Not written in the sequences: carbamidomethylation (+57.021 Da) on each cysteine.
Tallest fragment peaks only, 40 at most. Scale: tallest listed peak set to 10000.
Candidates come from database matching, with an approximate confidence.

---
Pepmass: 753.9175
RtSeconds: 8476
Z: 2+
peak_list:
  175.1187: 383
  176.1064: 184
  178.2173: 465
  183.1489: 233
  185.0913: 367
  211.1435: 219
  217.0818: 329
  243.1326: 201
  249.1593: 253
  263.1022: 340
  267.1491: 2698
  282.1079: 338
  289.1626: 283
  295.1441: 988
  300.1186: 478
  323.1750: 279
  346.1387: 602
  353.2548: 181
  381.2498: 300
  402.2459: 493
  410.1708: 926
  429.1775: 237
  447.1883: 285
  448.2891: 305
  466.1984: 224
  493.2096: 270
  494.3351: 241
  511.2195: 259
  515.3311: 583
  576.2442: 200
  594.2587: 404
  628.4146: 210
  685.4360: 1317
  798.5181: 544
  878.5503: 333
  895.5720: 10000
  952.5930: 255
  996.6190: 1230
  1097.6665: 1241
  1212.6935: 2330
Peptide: FFDTTPLGLILNR
ID confidence: 99%
Other candidates: none in contention
Modifications: none
Molecular formula: C71H111N17O19
Mass error: -2.5 ppm
Bond coverage: 11 of 12
Source protein: ATP-binding cassette sub-family C member 9 (ABCC9, O60706)
Species: Homo sapiens
Precursor neutral mass: 1505.820 Da
Order not fixed by the main ion series: none
Matched peaks:
  175.12 y1+
  289.16 y2+
  402.25 y3+
  515.33 y4+
  628.41 y5+
  685.44 y6+
  798.52 y7+
  895.57 y8+
  448.29 y8++
  996.62 y9+
  1097.67 y10+
  1212.69 y11+
  295.14 b2+
  410.17 b3+
  511.22 b4+
  878.55 y8-NH3+
  493.21 b4-H2O+
  594.26 b5-H2O+
  267.15 a2+
  183.15 internal PL-CO
  211.14 internal PL
  217.08 internal DT
  263.10 internal FD
  381.25 internal PLGL
  494.34 internal PLGLI

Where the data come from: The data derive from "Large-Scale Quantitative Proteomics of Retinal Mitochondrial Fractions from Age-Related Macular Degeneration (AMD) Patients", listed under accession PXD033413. The sample is from Homo sapiens. Digest: trypsin. MS used: Orbitrap Fusion Lumos.